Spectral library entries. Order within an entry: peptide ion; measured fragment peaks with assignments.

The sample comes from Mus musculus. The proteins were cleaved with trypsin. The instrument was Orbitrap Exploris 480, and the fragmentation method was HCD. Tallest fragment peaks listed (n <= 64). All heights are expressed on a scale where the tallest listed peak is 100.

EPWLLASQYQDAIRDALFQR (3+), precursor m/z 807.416
120.081=27 <immonium F>
129.102=9
136.075=9 <immonium Y>
141.102=38
147.113=8
159.091=36 <immonium W>
169.097=100
175.118=11 <y1>
199.107=7 <a2>
234.123=22
234.146=10
245.093=6
256.130=7
262.118=17
268.165=35
272.173=24
305.182=16
325.150=8
337.187=8
355.197=15
377.145=11
395.171=48 <b3-18>
418.266=18
424.218=16
442.228=13
480.261=10
499.299=9
508.255=11 <b4-18>
517.335=10
527.325=6
537.302=15
542.292=7
545.311=15 <y9(2+)>
555.315=8
598.363=7
634.366=12 <y5>
645.392=12
655.377=8
745.435=13
746.438=16
748.384=6 <y12(2+)>
812.415=7 <y13(2+)>
844.504=7
845.508=21
855.930=33 <y14(2+)>
891.450=68 <y15(2+)>
947.991=54 <y16(2+)>
959.547=32
960.543=33
1004.534=20 <y17(2+)>
1058.619=32
1088.575=6 <y18-18(2+)>
1089.578=17
1097.584=13
1098.071=11
1171.707=10
1236.642=12
1258.737=11
1259.737=12
1345.768=20
1346.770=25
1351.671=15
1352.670=20
1445.832=8
Confidence: secure

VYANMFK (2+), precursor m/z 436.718
110.071=75
114.091=8
116.071=5
120.081=41 <immonium F>
129.102=80 <y1-18>
130.065=18
130.086=16 <y1-17>
136.075=100 <immonium Y>
141.066=8
141.102=6
143.118=6
145.042=6
147.113=25 <y1>
155.082=6
158.093=11
159.093=15
159.113=54
173.092=16
175.119=97
186.087=23
187.108=9
197.128=22
201.088=6
201.124=6
203.102=11
207.113=6
215.139=25
223.154=15
225.123=5
227.792=5
233.165=11
234.168=21
235.109=9
235.144=32 <a2>
244.130=7
244.165=9
248.162=7
251.151=7
261.158=7
273.181=6
290.161=6
294.181=23 <y2>
317.128=17 <internal ANM>
322.188=8
349.149=21 <internal YAN>
350.169=7
402.240=15
418.266=7
420.250=22
425.222=9 <y3>
434.220=7
499.303=7
539.264=10 <y4>
555.243=9
562.275=14
573.252=8
588.370=8
610.303=26 <y5>
621.373=9
622.374=16
699.333=20
735.445=11
773.365=14 <y6>
846.402=21
Confidence: secure

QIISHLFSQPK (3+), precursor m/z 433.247
110.071=100 <immonium H>
120.081=35 <immonium F>
129.066=28
129.102=60 <y1-18>
130.086=23 <y1-17>
136.076=20
141.102=10
143.117=10
147.113=36 <y1>
167.080=8
171.112=9
173.129=7 <internal IS-28>
175.119=20
183.149=14
196.144=27
197.104=11 <internal SH-28>
197.128=72
199.107=15
199.180=7
201.123=24 <internal IS>
208.071=8
211.144=9
214.155=13 <a2>
223.155=18 <internal HL-28>
224.138=13 <b2-18>
225.098=46 <internal SH>
226.154=19 <y2-18>
227.102=16
233.165=7 <internal LF-28>
244.165=91 <y2>
251.150=23 <internal HL>
261.160=9 <internal LF>
267.163=32
281.160=19 <b5-18(2+)>
300.677=7
320.170=13 <internal ISH-18>
337.223=9 <b3-18>
337.702=9 <b6-18(2+)>
338.180=31 <internal ISH>
355.200=10 <y3-17>
362.203=13
376.184=74
406.246=12
424.259=13 <b4-18>
427.243=9 <precursor-18(3+)>
428.737=34 <y7(2+)>
454.750=9 <b8-18(2+)>
459.250=24
472.253=38 <y8(2+)>
493.280=12
525.266=38
528.795=13 <y9(2+)>
533.320=11
543.305=10
561.317=20 <b5-18>
562.310=9
589.312=7
600.346=24
606.325=65 <y5>
636.291=10
654.308=32
719.407=52 <y6>
751.362=42
795.416=10
Confidence: secure